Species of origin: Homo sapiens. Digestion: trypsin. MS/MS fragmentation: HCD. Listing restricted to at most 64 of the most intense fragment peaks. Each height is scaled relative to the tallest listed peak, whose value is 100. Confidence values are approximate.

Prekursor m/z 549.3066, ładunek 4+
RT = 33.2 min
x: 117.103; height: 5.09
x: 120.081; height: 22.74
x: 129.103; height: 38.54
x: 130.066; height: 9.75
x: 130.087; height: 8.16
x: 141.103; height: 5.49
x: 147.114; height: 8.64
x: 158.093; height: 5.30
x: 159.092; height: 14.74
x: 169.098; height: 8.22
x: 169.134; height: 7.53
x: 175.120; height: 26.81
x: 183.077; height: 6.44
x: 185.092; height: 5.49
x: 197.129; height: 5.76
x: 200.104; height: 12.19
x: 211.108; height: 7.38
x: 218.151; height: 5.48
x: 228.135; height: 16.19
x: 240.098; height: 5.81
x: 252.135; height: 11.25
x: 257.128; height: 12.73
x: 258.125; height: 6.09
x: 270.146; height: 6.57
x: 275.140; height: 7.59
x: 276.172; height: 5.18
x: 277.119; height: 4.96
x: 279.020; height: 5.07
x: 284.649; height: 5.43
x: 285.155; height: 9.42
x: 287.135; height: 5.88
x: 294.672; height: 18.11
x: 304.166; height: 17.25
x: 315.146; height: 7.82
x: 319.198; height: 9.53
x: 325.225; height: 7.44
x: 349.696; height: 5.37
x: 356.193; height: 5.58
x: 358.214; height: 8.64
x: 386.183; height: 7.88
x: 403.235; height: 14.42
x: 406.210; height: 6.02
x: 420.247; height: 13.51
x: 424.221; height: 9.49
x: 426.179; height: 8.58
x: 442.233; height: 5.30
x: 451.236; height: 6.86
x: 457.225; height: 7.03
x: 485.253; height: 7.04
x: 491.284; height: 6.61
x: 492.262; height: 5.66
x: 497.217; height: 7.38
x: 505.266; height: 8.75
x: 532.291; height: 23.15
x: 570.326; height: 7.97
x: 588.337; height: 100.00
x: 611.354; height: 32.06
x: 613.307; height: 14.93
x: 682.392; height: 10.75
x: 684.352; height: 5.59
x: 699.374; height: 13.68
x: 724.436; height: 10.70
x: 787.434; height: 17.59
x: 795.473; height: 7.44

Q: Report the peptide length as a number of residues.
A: The peptide is 22 residues long.

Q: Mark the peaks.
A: 147.114 -> y1 +K, 218.151 -> y2 +A, 319.198 -> y3 +T, 420.247 -> y4 +T, 491.284 -> y5 +A, 588.337 -> y6 +P, 294.672 -> y6(2+), 787.434 -> y8 +AQ, 228.135 -> b2 +VQ, 285.155 -> b3 +G, 356.193 -> b4 +A, 613.307 -> b6 +WA, 684.352 -> b7 +A, 129.103 -> y1-18, 130.087 -> y1-17, 570.326 -> y6-18, 699.374 -> y7-17, 349.696 -> y7-18(2+), 211.108 -> b2-17, 252.135 -> internal PAT-18, 257.128 -> internal QGA, 270.146 -> internal PAT, 287.135 -> internal SQA, 315.146 -> internal GAW, 325.225 -> internal PVK, 386.183 -> internal GAWA, 442.233 -> internal PATTA, 611.354 -> internal PVKSQA, 159.092 -> imm. W

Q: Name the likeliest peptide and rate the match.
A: VQGAWAAPVKSQAIAQPATTAK
Confidence: 0.99
Competing matches: n/a

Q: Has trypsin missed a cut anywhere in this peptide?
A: 1 skipped, after K10.

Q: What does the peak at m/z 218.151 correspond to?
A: m/z 218.151, ion y2, the last 2 residues (AK), charge 1+.